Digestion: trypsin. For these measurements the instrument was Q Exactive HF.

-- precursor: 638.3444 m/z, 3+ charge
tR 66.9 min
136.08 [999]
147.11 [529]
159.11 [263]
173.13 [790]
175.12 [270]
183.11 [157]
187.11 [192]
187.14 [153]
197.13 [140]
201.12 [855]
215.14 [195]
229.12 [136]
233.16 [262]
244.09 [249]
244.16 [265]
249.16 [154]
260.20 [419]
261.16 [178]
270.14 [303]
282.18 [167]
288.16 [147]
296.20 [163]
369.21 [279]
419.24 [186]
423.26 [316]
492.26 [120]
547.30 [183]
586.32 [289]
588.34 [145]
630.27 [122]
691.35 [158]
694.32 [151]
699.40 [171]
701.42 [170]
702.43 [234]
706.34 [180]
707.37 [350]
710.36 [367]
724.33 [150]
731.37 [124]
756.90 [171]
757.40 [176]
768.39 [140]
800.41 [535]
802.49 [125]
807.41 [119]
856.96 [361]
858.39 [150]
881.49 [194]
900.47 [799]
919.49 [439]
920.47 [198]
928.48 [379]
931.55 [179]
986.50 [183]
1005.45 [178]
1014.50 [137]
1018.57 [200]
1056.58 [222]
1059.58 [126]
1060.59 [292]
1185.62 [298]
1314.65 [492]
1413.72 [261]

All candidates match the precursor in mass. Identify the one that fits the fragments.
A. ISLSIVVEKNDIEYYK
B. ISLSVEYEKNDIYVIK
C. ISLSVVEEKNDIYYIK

C. Matches (b and y ions) = 6 for A, 9 for B and 15 for C.

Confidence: 0.99
Peaks accounted for: 136.08 -> immonium Y, 147.11 -> y1, 159.11 -> SV-CO internal, 173.13 -> a2, 183.11 -> b2-H2O, 187.11 -> SV internal, 201.12 -> b2, 229.12 -> VE internal, 260.20 -> y2, 270.14 -> SLS-H2O internal, 288.16 -> SLS internal, 296.20 -> b3-H2O, 423.26 -> y3, 586.32 -> y4, 707.37 -> y11^2+, 756.90 -> y12^2+, 757.40 -> y12^2+ isotope, 800.41 -> y13^2+, 856.96 -> y14^2+, 900.47 -> y15^2+, 928.48 -> y7, 1056.58 -> y8, 1185.62 -> y9, 1314.65 -> y10, 1413.72 -> y11